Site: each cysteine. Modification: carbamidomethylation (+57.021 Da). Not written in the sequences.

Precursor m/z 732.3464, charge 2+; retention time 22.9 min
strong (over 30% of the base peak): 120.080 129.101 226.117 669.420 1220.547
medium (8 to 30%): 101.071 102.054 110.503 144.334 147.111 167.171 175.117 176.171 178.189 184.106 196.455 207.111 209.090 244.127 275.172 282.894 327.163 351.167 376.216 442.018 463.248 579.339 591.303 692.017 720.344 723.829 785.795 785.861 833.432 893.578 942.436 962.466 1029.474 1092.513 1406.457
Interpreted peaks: y1 +K = 147.111 | y3 +TQ = 376.216 | y5 +SQ = 591.303 | y6 +E = 720.344 | y7 +I = 833.432 | y8 +E = 962.466 | y10 +EE = 1220.547 | b2 +DK = 244.127 | y1-H2O = 129.101 | b2-H2O = 226.117 | precursor-NH3++ = 723.829 | imm(Q) = 101.071 | imm(E) = 102.054
ID: DKEEEIESQTQK
Reliability: near certain
PTMs: none | Calculated mass: 1462.6787 Da | Explained intensity: 40% | Cleavages seen: 7 of 11 | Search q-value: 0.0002 | Taxon: Sparus aurata | Stretches of unproven order: D1-K2, S8-Q9, T10-Q11

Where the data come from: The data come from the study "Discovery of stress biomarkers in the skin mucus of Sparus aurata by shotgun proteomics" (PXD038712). Material from Sparus aurata was analysed. Conditions of this sample: material: skin mucus; treatment: hypoxia. Enzymatic digestion was performed using trypsin. Instrument: Q Exactive.